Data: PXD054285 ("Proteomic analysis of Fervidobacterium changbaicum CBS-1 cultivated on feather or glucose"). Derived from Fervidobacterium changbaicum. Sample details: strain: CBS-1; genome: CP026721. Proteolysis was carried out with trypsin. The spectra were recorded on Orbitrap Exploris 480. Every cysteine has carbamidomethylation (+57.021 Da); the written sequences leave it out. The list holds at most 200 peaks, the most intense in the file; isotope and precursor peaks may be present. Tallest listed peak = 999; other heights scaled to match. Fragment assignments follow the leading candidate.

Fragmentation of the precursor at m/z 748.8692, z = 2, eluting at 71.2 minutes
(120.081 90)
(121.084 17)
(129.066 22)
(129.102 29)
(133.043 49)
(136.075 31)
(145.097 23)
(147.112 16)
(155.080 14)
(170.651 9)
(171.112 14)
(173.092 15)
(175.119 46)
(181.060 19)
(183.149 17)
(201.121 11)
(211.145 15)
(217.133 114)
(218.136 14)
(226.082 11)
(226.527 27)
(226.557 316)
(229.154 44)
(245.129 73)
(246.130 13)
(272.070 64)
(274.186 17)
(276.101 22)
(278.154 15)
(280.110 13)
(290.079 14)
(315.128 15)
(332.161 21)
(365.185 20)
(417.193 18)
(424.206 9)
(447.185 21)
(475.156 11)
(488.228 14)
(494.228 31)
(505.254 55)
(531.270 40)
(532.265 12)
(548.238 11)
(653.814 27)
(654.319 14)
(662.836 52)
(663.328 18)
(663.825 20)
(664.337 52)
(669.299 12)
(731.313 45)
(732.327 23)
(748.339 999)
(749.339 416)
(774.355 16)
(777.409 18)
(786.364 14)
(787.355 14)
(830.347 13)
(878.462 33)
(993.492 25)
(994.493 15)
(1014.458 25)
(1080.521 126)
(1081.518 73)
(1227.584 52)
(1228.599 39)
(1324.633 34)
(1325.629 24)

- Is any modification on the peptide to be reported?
  No, nothing to report.

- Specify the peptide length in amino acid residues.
  14 residues in total.

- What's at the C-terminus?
  Lysine, K.

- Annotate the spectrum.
  147.112 (y1), 278.154 (y2), 365.185 (y3), 494.228 (y4), 664.337 (y6), 777.409 (y7), 878.462 (y8), 993.492 (y9), 1080.521 (y10), 1227.584 (y11), 1324.633 (y12), 662.836 (y12++), 173.092 (b2), 129.102 (y1-H2O), 653.814 (y12-H2O++), 155.080 (b2-H2O), 145.097 (a2), 332.161 (internal PFS), 447.185 (internal PFSD), 548.238 (internal PFSDT), 120.081 (imm(F)), 121.084 (imm(F) isotope), 654.319 (y12-H2O++ isotope), 994.493 (y9 isotope), 1081.518 (y10 isotope), 1325.629 (y12 isotope)

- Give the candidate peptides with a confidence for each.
  ATPFSDTLAVESMK - confident, 99%

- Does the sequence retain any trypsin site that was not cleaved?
  The peptide contains none.

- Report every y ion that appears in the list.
  y1, y2, y3, y4, y6, y7, y8, y9, y10, y11 and y12.

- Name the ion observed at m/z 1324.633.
  The signal at m/z 1324.633 is annotated y12: the last 12 residues (PFSDTLAVESMK), charge 1+.